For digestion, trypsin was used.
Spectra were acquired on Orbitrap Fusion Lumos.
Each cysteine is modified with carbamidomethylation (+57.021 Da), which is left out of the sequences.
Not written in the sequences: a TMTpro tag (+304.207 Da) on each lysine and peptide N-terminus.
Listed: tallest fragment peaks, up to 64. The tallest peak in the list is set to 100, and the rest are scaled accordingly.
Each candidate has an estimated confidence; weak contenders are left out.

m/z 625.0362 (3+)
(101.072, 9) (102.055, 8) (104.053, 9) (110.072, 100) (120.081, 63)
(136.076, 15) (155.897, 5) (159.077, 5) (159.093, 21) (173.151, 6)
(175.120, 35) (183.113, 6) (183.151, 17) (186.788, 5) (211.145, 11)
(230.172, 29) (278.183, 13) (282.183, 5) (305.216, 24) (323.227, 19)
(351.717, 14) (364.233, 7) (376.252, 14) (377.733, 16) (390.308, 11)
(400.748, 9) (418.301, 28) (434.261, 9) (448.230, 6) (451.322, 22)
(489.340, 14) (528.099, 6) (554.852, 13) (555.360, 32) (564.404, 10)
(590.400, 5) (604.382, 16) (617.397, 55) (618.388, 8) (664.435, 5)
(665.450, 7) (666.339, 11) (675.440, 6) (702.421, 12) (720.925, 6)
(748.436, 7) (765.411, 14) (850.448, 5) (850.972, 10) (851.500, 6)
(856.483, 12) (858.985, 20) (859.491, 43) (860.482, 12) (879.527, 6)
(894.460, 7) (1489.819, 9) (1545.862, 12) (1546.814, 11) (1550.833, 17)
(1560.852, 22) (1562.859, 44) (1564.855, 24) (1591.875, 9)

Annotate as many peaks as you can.
175.12 y1
448.23 y3
666.34 y5
765.41 y6
894.46 y7
434.26 b1
554.85 b4++
604.38 b5++
748.44 b8-NH3++
102.06 Imm-E
120.08 Imm-F
159.09 Imm-W
305.22 whole tag

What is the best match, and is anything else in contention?
ELKEVFASWR 0.99